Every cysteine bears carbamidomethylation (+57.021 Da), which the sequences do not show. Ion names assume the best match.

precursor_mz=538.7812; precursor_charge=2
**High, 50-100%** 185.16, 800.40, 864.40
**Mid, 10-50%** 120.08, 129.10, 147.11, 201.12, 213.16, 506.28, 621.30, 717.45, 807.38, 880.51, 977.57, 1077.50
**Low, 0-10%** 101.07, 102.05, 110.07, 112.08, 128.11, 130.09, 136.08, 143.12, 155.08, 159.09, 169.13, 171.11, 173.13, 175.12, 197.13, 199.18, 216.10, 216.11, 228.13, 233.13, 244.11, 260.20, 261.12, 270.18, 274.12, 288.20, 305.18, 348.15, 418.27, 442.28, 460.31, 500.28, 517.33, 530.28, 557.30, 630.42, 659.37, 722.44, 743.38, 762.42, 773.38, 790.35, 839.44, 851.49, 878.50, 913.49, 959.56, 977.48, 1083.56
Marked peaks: 175.12: y1; 288.20: y2; 506.28: y4; 621.30: y5; 807.38: y6; 864.40: y7; 977.48: y8; 213.16: b2; 270.18: b3; 442.28: y4-CH4SO; 557.30: y5-CH4SO; 743.38: y6-CH4SO; 790.35: y6-NH3; 800.40: y7-CH4SO; 913.49: y8-CH4SO; 185.16: a2; 143.12: int IG-CO; 171.11: int IG; 216.11: int GW-CO; 244.11: int GW; 159.09: immonium W
Match: VIGWDAM(+15.99)IR
Estimated confidence: 99%
Other possibilities: n/a
PTMs: oxidation on M7; Precursor mass error: -0.6 ppm; Matched intensity: 58%; Precursor neutral mass: 1075.548 Da; Residues whose order the peaks leave open: A6-M7

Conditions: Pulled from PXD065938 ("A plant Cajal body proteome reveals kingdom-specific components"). The sample was prepared from Nicotiana benthamiana. Experimental condition: material: leaf nuclear fractions and isolated Cajal bodies; extract: fluorescence-activated sorted nuclei and particles, crosslink reversed; method: label-free, Orbitrap Exploris 480, top20 HCD; pooled peak list. The enzyme used for digestion was trypsin. Fragment m/z values are singly charged equivalents where a charge could be assigned, and as recorded otherwise.